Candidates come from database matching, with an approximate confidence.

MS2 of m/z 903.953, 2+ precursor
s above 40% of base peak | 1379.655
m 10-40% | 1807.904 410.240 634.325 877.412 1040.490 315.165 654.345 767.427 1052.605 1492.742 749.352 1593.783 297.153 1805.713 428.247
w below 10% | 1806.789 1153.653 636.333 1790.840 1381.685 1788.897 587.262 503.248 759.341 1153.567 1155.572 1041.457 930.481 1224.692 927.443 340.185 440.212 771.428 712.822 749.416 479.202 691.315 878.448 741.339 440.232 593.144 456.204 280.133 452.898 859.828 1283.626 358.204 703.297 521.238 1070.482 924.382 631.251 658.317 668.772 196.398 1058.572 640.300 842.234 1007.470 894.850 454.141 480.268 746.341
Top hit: [Carbamidomethyl]-GVTLPELYQDPAYQR
ID confidence: 0.75
Next best: anything else, 0.25
Neutral mass: 1805.891 Da
Peaks accounted for: b3-H2O at 297.153, b3 at 315.165, internal LPE at 340.185, b4-H2O at 410.240, b4 at 428.247, internal PELY at 503.248, y5 at 634.325, b6-H2O at 636.333, b6 at 654.345, y6 at 749.352, b7-H2O at 749.416, b7 at 767.427, y7 at 877.412, b8 at 930.481, y8 at 1040.490, y9 at 1153.567, b10-H2O at 1155.572, y11 at 1379.655, y12 at 1492.742, y13 at 1593.783

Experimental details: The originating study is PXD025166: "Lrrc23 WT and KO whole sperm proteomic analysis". Sample species: Mus musculus. The sample: material: sperm; genotype: wild type; extract: urea lysate, trypsin digest. The enzyme used for digestion was trypsin. The mass spectrometer used for acquisition was timsTOF Pro.